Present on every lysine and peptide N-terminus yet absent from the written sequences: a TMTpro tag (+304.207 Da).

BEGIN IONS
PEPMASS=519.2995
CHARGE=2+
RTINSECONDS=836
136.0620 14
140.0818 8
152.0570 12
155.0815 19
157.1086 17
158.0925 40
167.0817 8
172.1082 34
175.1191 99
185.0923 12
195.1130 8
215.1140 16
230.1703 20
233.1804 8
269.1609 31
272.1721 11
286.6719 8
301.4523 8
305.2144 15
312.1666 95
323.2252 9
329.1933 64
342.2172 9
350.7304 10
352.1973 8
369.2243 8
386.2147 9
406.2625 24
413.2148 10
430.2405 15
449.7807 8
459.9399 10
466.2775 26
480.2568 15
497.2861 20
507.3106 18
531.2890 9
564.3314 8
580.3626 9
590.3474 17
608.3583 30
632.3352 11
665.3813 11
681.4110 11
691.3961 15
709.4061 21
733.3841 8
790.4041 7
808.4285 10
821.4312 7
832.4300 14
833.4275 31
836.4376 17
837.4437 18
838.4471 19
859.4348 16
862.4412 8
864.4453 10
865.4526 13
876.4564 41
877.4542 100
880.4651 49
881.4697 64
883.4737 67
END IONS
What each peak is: 175.1191 (y1), 272.1721 (y2), 430.2405 (y4), 531.2890 (y5), 632.3352 (y6), 406.2625 (b1), 507.3106 (b2), 608.3583 (b3), 157.1086 (y1-H2O), 158.0925 (y1-NH3), 413.2148 (y4-NH3), 590.3474 (b3-H2O), 580.3626 (a3), 305.2144 (cleaved tag)
Best hit: TTTASPR
Estimated confidence: 0.98
Other contenders: n/a
Modifications: only the fixed ones
Molecular formula: C37[13C]7H77N11[15N]2O15
Bond coverage: 5 of 6
Neutral mass: 1036.584 Da
Order not shown by the fragments: A4-S5

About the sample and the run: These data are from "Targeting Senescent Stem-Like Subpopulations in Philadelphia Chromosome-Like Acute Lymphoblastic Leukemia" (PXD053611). Sample species: Mus musculus. Conditions of this sample: run type: fraction series; material: leukemia cells from xenograft; health: CRLF2-rearranged Ph-like B-cell acute lymphoblastic leukemia; treatment: ruxolitinib in vivo; extract: TiO2 phosphopeptide enrichment; mixed channels: ruxolitinib 0, 3, 7, 28, 56 days in two xenograft models; fraction: 9. Proteolysis was carried out with trypsin. Instrument: Q Exactive HF (fragmentation by HCD).